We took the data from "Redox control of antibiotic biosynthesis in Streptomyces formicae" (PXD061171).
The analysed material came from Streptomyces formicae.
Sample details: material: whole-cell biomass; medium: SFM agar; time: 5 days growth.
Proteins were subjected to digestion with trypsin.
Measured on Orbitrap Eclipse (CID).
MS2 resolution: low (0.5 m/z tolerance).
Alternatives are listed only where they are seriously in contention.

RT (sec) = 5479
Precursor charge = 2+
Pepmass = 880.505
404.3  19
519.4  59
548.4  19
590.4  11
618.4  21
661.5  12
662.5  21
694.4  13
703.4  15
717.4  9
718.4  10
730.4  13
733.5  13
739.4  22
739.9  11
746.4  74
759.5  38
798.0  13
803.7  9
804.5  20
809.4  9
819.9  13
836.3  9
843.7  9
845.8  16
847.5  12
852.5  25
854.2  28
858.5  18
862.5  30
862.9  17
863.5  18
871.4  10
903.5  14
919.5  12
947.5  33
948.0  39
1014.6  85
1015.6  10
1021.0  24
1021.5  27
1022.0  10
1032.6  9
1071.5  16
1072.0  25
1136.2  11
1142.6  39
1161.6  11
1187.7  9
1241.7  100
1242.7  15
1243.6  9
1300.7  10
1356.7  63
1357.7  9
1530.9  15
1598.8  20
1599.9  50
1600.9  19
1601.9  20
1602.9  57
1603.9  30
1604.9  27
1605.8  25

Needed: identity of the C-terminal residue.
R, that is, arginine.

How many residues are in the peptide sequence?
13 residues long.

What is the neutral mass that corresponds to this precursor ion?
1758.995 Da, the result of (m/z minus 1.00728) times 2.

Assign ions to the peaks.
759.5 [y_6], 1014.6 [y_9 +PTG], 1142.6 [y_10 +Q], 1241.7 [y_11 +V], 1356.7 [y_12 +D], 404.3 [b_1 +[TMTpro]-V], 519.4 [b_2 +D], 618.4 [b_3 +V], 746.4 [b_4 +Q], 1187.7 [b_8], 1300.7 [b_9 +L], 590.4 [a_3], 718.4 [a_4], 871.4 [parent-H2O 2+], 1015.6 [y_9 13C], 1242.7 [y_11 13C], 1357.7 [y_12 13C]

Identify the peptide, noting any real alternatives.
[TMTpro]-VDVQPTGWLATLR, probability 0.99

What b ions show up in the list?
b1, b2, b3, b4, b8 and b9.

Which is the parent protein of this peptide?
Helicase, SNF2/RAD54 family (KY5_0550, A0A291Q233), residues 461 to 473.